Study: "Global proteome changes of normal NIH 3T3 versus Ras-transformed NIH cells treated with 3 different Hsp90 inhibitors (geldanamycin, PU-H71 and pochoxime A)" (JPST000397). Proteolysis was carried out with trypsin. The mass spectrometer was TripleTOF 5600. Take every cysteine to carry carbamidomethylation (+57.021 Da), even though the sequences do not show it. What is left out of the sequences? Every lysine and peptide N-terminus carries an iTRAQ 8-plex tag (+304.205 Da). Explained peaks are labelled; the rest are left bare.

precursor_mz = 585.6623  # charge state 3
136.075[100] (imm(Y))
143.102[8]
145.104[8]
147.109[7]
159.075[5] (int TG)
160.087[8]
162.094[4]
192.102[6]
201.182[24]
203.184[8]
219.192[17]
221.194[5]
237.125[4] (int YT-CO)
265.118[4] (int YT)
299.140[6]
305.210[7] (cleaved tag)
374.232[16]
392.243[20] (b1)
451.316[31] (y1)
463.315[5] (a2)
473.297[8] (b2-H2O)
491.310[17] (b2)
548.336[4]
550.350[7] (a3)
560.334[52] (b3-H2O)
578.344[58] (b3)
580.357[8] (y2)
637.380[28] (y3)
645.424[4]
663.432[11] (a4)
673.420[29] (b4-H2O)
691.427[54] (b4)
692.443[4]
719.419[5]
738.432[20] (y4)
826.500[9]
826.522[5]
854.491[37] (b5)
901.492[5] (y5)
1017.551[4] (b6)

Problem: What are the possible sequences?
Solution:
1) SVSLYYTGEK: 0.99

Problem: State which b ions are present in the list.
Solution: b1, b2, b3, b4, b5 and b6.